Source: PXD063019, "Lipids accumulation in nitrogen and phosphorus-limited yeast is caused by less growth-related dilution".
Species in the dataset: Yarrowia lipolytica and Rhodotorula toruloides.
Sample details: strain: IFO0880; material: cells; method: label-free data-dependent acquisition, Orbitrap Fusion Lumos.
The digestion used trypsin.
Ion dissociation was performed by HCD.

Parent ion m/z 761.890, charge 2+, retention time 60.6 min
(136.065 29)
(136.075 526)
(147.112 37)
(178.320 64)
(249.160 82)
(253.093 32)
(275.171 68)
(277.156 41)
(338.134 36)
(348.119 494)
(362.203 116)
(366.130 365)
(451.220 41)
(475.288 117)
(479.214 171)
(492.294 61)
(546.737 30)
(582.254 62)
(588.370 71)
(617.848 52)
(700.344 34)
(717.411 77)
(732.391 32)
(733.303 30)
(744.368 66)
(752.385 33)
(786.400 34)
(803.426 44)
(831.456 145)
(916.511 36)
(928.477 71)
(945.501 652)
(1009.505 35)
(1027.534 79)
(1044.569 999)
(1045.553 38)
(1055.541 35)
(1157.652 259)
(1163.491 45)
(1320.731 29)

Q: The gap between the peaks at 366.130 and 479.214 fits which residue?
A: Between the peaks lies a gap of 113.084, matching leucine or isoleucine (L/I), for which the residue mass is 113.084.

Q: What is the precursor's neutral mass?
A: The neutral mass is 1521.765 Da, from (m/z − 1.00728) × 2.

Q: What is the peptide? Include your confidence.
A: DSYIVNNEILSGAK
Estimated probability: 99%

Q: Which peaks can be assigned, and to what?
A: 147.112 -> y1+; 275.171 -> y3+; 362.203 -> y4+; 475.288 -> y5+; 588.370 -> y6+; 717.411 -> y7+; 831.456 -> y8+; 945.501 -> y9+; 1044.569 -> y10+; 1157.652 -> y11+; 366.130 -> b3+; 479.214 -> b4+; 928.477 -> y9-NH3+; 1027.534 -> y10-NH3+; 348.119 -> b3-H2O+; 338.134 -> a3+; 451.220 -> a4+; 249.160 -> int. YI-CO; 277.156 -> int. YI; 136.075 -> immonium Y